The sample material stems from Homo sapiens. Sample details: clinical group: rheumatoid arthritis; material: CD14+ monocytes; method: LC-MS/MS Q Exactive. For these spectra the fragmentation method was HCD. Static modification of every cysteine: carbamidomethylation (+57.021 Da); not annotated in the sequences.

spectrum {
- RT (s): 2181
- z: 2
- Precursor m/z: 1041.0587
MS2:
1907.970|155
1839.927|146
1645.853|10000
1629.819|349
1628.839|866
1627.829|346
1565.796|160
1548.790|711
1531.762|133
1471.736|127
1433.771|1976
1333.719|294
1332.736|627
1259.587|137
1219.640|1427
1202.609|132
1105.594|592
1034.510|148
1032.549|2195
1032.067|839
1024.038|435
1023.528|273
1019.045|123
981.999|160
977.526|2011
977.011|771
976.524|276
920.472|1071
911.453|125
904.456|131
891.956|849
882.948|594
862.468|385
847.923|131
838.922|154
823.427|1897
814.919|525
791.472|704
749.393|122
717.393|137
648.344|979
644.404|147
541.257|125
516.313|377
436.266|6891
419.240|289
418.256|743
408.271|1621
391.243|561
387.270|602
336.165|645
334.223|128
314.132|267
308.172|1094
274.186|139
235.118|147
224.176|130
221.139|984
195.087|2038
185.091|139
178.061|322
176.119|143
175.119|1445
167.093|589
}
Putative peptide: KLGHPDTLNQGEFKELVR
Certainty: 99%
Molecular formula: C92H149N27O28
Precursor error: -1.8 ppm
Explained intensity: 90%
Neutral mass: 2080.103 Da
Residues the ladder does not order: G11-E12
Peak assignments:
167.093  int. GH-CO
175.119  y1
195.087  int. GH
224.176  b2-H2O
235.118  int. HP
274.186  y2
308.172  int. LGH
314.132  int. PDT
387.270  y3
408.271  a4
418.256  b4-H2O
419.240  b4-NH3
436.266  b4
516.313  y4
541.257  int. PDTLN
644.404  y5
648.344  b6
717.393  y12 2+
749.393  b7
791.472  y6
814.919  y14-NH3 2+
823.427  y14 2+
838.922  b15-H2O 2+
847.923  b15 2+
862.468  b8
882.948  y15-H2O 2+
891.956  y15 2+
904.456  b16 2+
911.453  y16-H2O 2+
920.472  y16 2+
976.524  b9
977.011  y17 2+
977.526  y8
1032.067  precursor-H2O 2+
1032.549  precursor-NH3 2+
1105.594  y9
1202.609  y10-NH3
1219.640  y10
1332.736  y11
1433.771  y12
1531.762  y13-NH3
1548.790  y13
1565.796  b14
1627.829  y14-H2O
1628.839  y14-NH3
1645.853  y14
1839.927  y16